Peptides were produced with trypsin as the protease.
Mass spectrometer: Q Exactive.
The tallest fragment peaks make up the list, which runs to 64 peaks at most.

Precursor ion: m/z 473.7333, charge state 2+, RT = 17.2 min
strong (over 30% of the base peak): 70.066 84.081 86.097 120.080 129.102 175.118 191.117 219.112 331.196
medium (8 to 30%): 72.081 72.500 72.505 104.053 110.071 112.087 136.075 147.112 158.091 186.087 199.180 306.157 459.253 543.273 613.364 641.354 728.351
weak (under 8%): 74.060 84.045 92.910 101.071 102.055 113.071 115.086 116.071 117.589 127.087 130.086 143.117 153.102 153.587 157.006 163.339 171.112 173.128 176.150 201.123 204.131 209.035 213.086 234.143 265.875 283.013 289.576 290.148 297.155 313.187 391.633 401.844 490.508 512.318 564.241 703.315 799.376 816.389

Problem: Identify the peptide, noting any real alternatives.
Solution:
#1 FAANPDPSK, probability 99%

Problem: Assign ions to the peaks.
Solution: {"147.112": "y1", "234.143": "y2", "331.196": "y3", "543.273": "y5", "728.351": "y7", "219.112": "b2", "290.148": "b3", "129.102": "y1-H2O", "130.086": "y1-NH3", "313.187": "y3-H2O", "191.117": "a2", "70.066": "imm. P", "84.081": "imm. K-NH3", "120.080": "imm. F"}

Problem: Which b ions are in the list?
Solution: b2 and b3.

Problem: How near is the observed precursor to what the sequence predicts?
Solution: Calculated m/z: 473.7351; error: -3.7 ppm.

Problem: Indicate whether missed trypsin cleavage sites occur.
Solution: Zero missed sites.